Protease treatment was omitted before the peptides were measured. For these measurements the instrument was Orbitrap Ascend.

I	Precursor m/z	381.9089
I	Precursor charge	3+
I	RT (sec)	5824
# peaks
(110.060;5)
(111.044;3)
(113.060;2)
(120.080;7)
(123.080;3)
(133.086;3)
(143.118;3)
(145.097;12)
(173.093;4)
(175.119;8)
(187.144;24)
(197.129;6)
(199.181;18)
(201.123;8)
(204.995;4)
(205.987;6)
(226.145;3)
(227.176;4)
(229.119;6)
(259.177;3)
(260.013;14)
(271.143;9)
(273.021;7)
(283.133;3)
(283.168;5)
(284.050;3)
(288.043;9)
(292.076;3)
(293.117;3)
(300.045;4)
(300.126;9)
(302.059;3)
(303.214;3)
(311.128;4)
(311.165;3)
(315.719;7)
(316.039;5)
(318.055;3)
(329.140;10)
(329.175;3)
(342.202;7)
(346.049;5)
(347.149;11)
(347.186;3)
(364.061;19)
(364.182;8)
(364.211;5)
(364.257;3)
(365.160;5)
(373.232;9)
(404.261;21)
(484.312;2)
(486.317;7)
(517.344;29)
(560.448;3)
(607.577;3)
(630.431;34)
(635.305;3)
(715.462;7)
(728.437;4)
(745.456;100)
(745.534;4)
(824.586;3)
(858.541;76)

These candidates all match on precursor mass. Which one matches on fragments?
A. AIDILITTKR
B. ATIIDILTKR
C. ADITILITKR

Chosen: B (ATIIDILTKR). Ion types: b and y; matched: 3 for A, 12 for B and 7 for C.

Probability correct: 99%
Marked peaks: a2 = 145.097, b2 = 173.093, y1 = 175.119, internal II-CO = 199.181, internal ID-CO = 201.123, internal II = 227.176, internal ID = 229.119, y4++ = 259.177, y2 = 303.214, y5++ = 315.719, internal IID = 342.202, y6++ = 373.232, y3 = 404.261, y8++ = 486.317, y4 = 517.344, y5 = 630.431, y6-NH3 = 728.437, y6 = 745.456, y7 = 858.541